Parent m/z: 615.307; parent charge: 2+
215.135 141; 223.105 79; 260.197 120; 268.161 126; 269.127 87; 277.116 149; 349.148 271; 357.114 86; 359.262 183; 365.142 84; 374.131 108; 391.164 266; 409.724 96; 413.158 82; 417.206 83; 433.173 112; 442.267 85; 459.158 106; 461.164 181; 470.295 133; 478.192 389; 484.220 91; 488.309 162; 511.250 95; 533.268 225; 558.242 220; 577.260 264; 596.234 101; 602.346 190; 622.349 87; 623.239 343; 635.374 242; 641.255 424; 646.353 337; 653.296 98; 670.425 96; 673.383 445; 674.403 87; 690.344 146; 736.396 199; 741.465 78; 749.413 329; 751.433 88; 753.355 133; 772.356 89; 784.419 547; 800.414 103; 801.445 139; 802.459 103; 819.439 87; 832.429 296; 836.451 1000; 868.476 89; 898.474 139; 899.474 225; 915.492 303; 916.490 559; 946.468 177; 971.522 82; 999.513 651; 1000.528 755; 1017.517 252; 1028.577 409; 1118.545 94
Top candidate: TEYSNFEVLK
P(correct): 99%
Could also be: none found
Elemental formula: C56H84N12O19
Monoisotopic mass: 1228.5976 Da
Bonds covered: 7 of 9
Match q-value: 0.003
Order not fixed by the main ion series: T1-E2, L9-K10
Labelled peaks:
836.451	y7
999.513	y8
478.192	int(SNFE)
749.413	y6
349.148	int(SNF)
391.164	int(NFE)
635.374	y5
359.262	y3
488.309	y4
470.295	y4-H2O
260.197	y2
409.724	y7-H2O++
819.439	y7-NH3
365.142	int(YSN)

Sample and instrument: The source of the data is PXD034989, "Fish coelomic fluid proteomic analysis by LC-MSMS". The peptides come from proteins digested with trypsin. The peptides were measured on timsTOF Pro.